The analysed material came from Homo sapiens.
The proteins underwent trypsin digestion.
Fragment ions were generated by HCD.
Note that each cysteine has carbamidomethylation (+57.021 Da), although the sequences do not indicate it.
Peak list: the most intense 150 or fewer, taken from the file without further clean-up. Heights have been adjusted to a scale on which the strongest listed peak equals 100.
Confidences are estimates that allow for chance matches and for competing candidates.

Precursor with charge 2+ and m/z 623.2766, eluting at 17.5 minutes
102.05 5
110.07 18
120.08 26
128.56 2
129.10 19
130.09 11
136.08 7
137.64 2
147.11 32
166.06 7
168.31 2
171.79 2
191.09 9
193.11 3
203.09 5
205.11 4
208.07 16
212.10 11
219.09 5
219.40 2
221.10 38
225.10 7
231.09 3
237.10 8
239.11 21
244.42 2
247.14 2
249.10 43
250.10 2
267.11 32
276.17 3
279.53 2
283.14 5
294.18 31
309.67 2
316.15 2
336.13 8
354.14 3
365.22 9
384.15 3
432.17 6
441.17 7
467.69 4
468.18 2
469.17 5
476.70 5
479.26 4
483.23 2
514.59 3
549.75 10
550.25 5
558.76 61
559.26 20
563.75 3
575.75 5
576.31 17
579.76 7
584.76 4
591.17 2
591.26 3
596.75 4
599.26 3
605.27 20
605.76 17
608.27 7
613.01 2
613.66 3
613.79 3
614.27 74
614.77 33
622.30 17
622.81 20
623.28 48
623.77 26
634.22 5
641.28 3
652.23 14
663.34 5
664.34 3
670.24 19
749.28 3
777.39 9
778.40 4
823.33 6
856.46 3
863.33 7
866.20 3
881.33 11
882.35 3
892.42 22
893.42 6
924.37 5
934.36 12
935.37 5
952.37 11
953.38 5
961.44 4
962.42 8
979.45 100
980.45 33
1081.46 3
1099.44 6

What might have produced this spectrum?
[+42.0106]-SHSDNSPNAFK
Conf.: very high, 99%

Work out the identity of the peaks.
979.45 [y_9+], 614.27 [parent-H2O++], 558.76 [y_10++], 623.28 [parent++], 249.10 [b_2-H2O+], 614.77 [parent-H2O++ iso1], 980.45 [y_9+ iso1], 147.11 [y_1+], 267.11 [b_2+], 294.18 [y_2+], 623.77 [parent++ iso1], 120.08 [immonium F], 892.42 [y_8+], 239.11 [a_2+], 559.26 [y_10++ iso1], 129.10 [y_1-H2O+], 670.24 [b_6+], 110.07 [immonium H], 576.31 [y_5+], 652.23 [b_6-H2O+], 934.36 [b_9-H2O+], 952.37 [b_9+], 212.10 [int. PN], 881.33 [b_8+], 130.09 [y_1-NH3+], 549.75 [y_10-H2O++], 777.39 [y_7+], 365.22 [y_3+], 336.13 [b_3-H2O+], 962.42 [y_9-NH3+], 441.17 [b_8++], 863.33 [b_8-H2O+], 225.10 [int. HS], 432.17 [b_8-H2O++], 893.42 [y_8+ iso1], 1099.44 [b_10+], 663.34 [y_6+], 935.37 [b_9-H2O+ iso1], 102.05 [a_1+], 283.14 [int. PNA], 953.38 [b_9+ iso1], 476.70 [b_9++], 924.37 [a_9+], 550.25 [y_10-NH3++], 469.17 [b_4+], 961.44 [y_9-H2O+], 479.26 [y_4+], 778.40 [y_7+ iso1], 467.69 [b_9-H2O++], 354.14 [b_3+], 384.15 [b_7++], 749.28 [b_7-H2O+], 664.34 [y_6+ iso1], 276.17 [y_2-H2O+], 250.10 [b_2-H2O+ iso1], 468.18 [b_9-NH3++]

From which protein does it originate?
Sorbin and SH3 domain-containing protein 2 (SORBS2, O94875), residues 152 to 162.

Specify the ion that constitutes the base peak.
mz=979.45; ion=y_9+; description=the last 9 residues (SDNSPNAFK), charge 1+

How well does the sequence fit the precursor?
The expected m/z is 623.2784, making the error -2.8 ppm.

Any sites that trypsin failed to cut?
Missed cleavages: none.